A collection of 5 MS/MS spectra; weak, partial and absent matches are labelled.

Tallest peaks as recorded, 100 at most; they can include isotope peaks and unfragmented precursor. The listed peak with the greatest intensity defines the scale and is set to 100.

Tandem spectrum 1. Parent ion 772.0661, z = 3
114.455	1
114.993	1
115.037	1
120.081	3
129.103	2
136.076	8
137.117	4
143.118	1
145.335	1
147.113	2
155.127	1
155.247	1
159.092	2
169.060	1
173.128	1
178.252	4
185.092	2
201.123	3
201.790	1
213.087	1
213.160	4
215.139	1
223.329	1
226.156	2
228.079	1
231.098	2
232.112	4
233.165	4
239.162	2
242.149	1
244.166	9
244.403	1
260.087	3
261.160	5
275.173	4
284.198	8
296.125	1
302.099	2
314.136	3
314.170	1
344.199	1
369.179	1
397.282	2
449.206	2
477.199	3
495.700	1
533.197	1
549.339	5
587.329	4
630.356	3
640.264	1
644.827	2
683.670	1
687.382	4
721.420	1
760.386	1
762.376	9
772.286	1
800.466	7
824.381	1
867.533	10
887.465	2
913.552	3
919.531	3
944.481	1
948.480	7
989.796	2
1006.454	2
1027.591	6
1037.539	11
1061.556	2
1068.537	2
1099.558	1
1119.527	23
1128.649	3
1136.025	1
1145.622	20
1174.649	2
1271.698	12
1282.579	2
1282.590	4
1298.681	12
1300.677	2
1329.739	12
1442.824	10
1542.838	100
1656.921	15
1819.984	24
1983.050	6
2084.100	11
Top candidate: ETTYYDVLGVK(+8.01)PNATQEELK(+8.01) [0.90]
PTMs: a heavy SILAC label on K11 and a heavy SILAC label on K20 | Mass error: +2.3 ppm | Protein: DnaJ homolog subfamily A member 1 (DNAJA1, P31689) | Taxon: Homo sapiens
Annotated peaks:
mz,ion
155.127,y1
1037.539,y9
587.329,y10 2+
1329.739,y12
1442.824,y13
1656.921,y15
1819.984,y16
1983.050,y17
2084.100,y18
231.098,b2
137.117,y1-H2O
213.087,b2-H2O
314.136,b3-H2O
477.199,b4-H2O
640.264,b5-H2O
136.076,Imm-Y

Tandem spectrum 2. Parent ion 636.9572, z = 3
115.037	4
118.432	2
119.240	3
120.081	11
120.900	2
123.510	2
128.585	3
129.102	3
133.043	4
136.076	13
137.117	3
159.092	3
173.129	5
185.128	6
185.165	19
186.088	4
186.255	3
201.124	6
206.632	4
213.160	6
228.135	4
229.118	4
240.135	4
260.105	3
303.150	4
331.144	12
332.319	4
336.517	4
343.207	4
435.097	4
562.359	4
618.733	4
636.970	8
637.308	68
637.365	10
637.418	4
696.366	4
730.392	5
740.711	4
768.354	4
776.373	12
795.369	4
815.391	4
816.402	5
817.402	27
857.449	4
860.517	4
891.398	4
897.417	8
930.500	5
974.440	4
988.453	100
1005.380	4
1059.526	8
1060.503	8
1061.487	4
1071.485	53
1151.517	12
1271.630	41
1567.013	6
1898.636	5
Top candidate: LGC(+57.02)INAEYPDSFGHYR(+10.01) [0.90]
PTMs: carbamidomethylation on C3 and a heavy SILAC label on R16 | Mass error: -0.1 ppm | Protein: Alpha-1,6-mannosyl-glycoprotein 2-beta-N-acetylglucosaminyltransferase (MGAT2, Q10469) | Taxon: Homo sapiens
Annotated peaks:
mz,ion
185.128,y1
776.373,y6
891.398,y7
988.453,y8
1151.517,y9
331.144,b3
303.150,a3
120.081,Imm-F
133.043,Imm-C(cam)
136.076,Imm-Y

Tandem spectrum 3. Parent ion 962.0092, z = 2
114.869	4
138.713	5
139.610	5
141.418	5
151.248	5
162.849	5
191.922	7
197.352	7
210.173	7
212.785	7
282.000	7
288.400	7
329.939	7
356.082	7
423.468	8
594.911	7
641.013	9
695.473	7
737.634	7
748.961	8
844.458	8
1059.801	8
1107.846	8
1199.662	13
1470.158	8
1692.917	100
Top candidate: ETPPDALILESPFTNIR(+10.01) [0.45]
Annotated peaks:
mz,ion
844.458,y7
1199.662,y10
1692.917,y15

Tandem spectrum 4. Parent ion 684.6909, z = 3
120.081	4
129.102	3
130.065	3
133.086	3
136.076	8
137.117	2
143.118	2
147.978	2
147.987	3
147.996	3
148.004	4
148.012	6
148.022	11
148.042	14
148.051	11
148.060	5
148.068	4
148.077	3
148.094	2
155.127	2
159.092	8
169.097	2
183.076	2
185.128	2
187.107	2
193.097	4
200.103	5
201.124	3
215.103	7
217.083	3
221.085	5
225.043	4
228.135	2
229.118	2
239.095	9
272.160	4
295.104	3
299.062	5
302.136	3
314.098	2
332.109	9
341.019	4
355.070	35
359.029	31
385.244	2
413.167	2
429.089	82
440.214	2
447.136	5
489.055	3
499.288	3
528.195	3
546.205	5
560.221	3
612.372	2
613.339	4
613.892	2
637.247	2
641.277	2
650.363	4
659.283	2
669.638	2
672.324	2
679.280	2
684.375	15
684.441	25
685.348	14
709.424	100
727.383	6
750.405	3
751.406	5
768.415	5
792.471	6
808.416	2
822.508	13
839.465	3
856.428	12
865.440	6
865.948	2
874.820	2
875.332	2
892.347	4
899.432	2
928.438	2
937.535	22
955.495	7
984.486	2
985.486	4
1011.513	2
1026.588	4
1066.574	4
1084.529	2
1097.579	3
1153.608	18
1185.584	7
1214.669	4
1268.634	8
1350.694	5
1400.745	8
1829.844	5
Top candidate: QK(+8.01)GADFLVTEVENGGSLGSK(+8.01) [0.90]
PTMs: a heavy SILAC label on K2 and a heavy SILAC label on K20 | Mass error: +0.1 ppm | Protein: Pyruvate kinase PKM (PKM, P14618) | Taxon: Homo sapiens
Annotated peaks:
mz,ion
155.127,y1
613.339,y7
727.383,y8
856.428,y9
955.495,y10
1084.529,y11
1185.584,y12
768.415,b7
1097.579,b10
137.117,y1-H2O
750.405,b7-H2O
120.081,Imm-F

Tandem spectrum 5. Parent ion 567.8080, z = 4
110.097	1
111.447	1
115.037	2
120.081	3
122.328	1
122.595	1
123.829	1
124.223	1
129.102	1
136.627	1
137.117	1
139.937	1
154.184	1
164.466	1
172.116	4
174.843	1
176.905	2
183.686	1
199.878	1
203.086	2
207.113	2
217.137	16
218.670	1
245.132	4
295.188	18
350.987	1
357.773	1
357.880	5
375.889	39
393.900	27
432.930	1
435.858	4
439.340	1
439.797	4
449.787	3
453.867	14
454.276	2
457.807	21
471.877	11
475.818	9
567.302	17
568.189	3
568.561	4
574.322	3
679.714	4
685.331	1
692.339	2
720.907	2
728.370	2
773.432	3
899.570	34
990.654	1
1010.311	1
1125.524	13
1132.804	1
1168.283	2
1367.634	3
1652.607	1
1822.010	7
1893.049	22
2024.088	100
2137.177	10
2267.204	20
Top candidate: MIMATNR(+10.01)PDTLDPALLR(+10.01)PGR(+10.01) [0.70]
Annotated peaks:
mz,ion
899.570,y8
720.907,y13 2+
574.322,y15 3+
1822.010,y16
1893.049,y17
2024.088,y18
2137.177,y19
245.132,b2
685.331,b12 2+
217.137,a2
203.086,MA internal

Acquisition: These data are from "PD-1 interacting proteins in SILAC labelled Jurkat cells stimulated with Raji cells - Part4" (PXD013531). The sample under study is from Homo sapiens. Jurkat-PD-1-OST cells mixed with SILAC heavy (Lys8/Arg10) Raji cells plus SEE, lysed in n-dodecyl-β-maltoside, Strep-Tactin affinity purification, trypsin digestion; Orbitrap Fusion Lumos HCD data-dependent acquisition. The sample was digested using trypsin. The mass spectrometer used for acquisition was Orbitrap Fusion Lumos. Charge deconvolution was applied to those fragments whose charge was readable.